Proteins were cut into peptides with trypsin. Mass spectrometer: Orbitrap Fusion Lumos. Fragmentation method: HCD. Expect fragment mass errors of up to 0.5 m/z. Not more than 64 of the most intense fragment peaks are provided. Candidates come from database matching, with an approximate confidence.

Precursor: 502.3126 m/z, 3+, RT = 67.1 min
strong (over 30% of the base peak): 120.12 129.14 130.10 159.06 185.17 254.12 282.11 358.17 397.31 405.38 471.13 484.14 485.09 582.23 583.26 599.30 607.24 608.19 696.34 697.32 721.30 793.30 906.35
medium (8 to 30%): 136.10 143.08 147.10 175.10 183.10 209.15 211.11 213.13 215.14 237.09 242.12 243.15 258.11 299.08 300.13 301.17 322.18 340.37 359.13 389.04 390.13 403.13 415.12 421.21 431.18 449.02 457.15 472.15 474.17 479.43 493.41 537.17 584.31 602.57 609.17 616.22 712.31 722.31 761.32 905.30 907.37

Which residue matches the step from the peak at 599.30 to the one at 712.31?
Gap of 113.01 observed, consistent with residue mass 113.08 for leucine or isoleucine (L/I).

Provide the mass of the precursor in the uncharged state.
From (m/z − 1.00728) × 3 we get 1503.916 Da.

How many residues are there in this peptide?
14 residues long.

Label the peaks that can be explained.
ion	m/z
y1	147.10
a2 or b3²⁺	185.17
b2	213.13
y3	301.17
y4	358.17
b7²⁺	397.31
y8²⁺	405.38
y5	471.13
y5 isotope	472.15
b5	583.26
b5 isotope	584.31
y6	599.30
b6	696.34
b6 isotope	697.32
y7	712.31
b7	793.30
b8	906.35
b8 isotope	907.37

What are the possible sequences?
VLRVDLPLQLGPGK [99%]

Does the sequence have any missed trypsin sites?
The peptide has 1, after R3.

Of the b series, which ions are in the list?
b2, b5, b6, b7 and b8.

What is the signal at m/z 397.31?
At m/z 397.31 the ion is b7²⁺, which denotes the first 7 residues (VLRVDLP), charge 2+.